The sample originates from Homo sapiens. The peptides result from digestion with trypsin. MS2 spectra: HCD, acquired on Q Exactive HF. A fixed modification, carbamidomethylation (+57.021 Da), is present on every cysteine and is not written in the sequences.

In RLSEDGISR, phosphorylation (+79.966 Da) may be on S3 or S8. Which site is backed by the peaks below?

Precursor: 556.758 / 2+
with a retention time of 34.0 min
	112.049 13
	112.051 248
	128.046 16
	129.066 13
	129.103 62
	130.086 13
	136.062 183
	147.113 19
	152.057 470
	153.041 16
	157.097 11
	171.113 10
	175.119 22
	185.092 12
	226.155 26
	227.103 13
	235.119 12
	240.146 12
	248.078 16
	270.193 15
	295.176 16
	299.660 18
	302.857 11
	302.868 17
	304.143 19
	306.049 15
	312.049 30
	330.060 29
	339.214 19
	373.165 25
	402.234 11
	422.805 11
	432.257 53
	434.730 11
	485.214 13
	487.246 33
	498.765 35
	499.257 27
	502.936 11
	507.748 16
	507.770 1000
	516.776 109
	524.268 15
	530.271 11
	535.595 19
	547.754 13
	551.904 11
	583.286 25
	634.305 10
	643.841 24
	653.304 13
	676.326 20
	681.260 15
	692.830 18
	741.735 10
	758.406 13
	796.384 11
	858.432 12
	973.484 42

The fragment evidence, y4 at 432.257, y6 at 676.326 and b5 at 681.260, agrees with S3 but not with S8. The modification is on S3: RLS[Phospho]EDGISR.

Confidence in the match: 99%
Peaks accounted for:
m/z 507.770: parent-98^2
m/z 432.257: y4
m/z 583.286: b5-98
m/z 175.119: y1
m/z 676.326: y6
m/z 339.214: b3-98
m/z 681.260: b5
m/z 270.193: b2
m/z 547.754: parent-18^2
m/z 858.432: y8-98